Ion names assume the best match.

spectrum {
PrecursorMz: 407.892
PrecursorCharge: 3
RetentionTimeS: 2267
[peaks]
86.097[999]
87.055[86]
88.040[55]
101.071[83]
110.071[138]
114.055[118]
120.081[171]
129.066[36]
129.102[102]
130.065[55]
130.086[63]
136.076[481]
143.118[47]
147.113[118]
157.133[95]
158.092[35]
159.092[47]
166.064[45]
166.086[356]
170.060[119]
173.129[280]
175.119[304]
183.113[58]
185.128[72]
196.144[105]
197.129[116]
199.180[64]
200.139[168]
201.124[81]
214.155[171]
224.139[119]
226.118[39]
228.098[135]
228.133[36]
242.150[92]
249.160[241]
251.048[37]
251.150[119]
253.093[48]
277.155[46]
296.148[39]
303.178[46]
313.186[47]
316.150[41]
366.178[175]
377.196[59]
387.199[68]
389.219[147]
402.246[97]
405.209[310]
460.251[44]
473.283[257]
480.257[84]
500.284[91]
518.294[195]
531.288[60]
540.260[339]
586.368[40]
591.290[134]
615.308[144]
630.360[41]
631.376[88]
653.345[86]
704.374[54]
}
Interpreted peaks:
y1 +R	175.12
y3 +TE	405.21
y4 +L	518.29
y5 +L	631.38
b2 +IH	251.15
b3 +D	366.18
b5 +PQ	591.29
b5²⁺	296.15
b6 +L	704.37
y1-NH3	158.09
y3-H2O	387.20
y4-H2O	500.28
Imm-L/I	86.10
Imm-D	88.04
Imm-Q	101.07
Imm-H	110.07
Best candidate: IHDPQLLTER - confident, 99%
Modifications: none
Molecular formula: C53H88N16O17
Calculated monoisotopic mass: 1220.6513 Da
Matched intensity: 35%
Bonds covered: 6 of 9
Protein match: Aspartate--tRNA ligase, cytoplasmic (Dars1, Q922B2)

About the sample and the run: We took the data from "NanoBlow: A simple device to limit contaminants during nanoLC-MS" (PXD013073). Biological source: Mus musculus. Experimental condition: material: brain tryptic digest; dose: 100 ng peptide injected. Cleavage enzyme: trypsin. Fragment spectra were generated by HCD and measured on Q Exactive.